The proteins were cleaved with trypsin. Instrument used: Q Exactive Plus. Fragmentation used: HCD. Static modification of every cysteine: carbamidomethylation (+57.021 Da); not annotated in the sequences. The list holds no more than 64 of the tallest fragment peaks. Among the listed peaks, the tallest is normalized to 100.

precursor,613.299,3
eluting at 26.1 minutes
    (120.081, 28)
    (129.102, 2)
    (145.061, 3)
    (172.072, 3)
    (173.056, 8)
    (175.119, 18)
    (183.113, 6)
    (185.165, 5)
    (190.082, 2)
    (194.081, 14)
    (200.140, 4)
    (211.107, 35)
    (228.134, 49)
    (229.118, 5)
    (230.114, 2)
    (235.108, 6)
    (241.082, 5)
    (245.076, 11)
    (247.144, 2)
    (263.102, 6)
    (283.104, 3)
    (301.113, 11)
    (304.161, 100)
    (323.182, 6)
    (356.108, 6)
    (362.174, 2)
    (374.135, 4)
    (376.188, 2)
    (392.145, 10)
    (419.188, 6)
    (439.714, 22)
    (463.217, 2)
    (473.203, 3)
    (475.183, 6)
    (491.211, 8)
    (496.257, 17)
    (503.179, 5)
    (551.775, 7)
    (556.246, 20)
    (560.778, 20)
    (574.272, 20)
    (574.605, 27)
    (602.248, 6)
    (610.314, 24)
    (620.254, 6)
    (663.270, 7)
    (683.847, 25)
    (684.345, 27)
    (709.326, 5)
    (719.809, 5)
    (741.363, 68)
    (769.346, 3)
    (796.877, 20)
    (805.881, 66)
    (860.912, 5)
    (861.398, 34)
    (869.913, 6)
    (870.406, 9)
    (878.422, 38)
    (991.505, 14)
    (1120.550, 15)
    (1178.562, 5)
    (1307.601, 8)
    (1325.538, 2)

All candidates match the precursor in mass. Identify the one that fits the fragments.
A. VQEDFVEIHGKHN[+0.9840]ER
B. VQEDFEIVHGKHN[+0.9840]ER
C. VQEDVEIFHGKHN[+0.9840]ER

Best fit: A
Totals of matched b and y ions: 17 for A, 14 for B and 12 for C.

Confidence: very strong, 99%
Fragment ions:
120.081,imm. F
175.119,y1
200.140,a2
211.107,b2-NH3
228.134,b2
229.118,int. VE
235.108,int. DF-CO
245.076,int. ED
247.144,int. FV
263.102,int. DF
304.161,y2
323.182,int. HGK
362.174,int. DFV
374.135,int. EDF-H2O
376.188,int. FVE
392.145,int. EDF
419.188,y3
439.714,y7²⁺
491.211,int. EDFV
496.257,y8²⁺
551.775,y9-H2O²⁺
556.246,y4
560.778,y9²⁺
602.248,b5-NH3
610.314,y10²⁺
683.847,y11²⁺
684.345,y5
741.363,y6
796.877,y13-H2O²⁺
805.881,y13²⁺
860.912,y14-H2O²⁺
861.398,y7-NH3
869.913,y14²⁺
878.422,y7
991.505,y8
1120.550,y9